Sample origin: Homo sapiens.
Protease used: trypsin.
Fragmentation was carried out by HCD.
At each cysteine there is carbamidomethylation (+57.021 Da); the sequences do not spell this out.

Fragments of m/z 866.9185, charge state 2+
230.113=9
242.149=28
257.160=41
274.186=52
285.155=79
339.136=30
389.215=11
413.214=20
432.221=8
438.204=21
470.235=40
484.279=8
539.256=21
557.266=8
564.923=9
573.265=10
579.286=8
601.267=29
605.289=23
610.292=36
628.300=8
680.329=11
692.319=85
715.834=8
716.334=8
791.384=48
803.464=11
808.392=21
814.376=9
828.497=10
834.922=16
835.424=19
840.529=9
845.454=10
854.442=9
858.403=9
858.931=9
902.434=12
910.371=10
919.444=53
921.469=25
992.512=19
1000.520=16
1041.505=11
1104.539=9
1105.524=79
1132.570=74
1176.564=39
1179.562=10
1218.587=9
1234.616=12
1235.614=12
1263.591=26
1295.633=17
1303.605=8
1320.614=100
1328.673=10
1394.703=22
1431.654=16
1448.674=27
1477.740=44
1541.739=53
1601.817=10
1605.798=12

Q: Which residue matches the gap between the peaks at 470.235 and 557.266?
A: With a residue mass of 87.032, serine (S) matches the gap of 87.031.

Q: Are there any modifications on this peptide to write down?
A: Yes, record carbamylation on the N-terminus.

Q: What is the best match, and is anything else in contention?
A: [Carbamyl]-GALQGSAWQVSSEDVR
Confidence in the match: 0.99

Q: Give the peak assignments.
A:
1320.614: y12
692.319: y6
1105.524: y9
285.155: b3
919.444: y8
274.186: y2
791.384: y7
257.160: a3
470.235: b5
1176.564: y10
610.292: b7-H2O
242.149: int LQ
1448.674: y13
1263.591: y11
605.289: y5
539.256: b6-H2O
808.392: y15-NH3 2+
413.214: b4
1431.654: y13-NH3
1041.505: b10
389.215: y3
814.376: b8
858.403: prec-NH3 2+
557.266: b6
716.334: y13-NH3 2+
715.834: y13-H2O 2+
628.300: b7

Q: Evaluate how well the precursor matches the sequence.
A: Referenced to the computed m/z of 866.9161, the error is +2.8 ppm.

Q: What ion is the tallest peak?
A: The ion y12 accounts for m/z 1320.614: the last 12 residues (GSAWQVSSEDVR), charge 1+.

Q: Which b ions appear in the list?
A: b3, b4, b5, b6, b7, b8 and b10.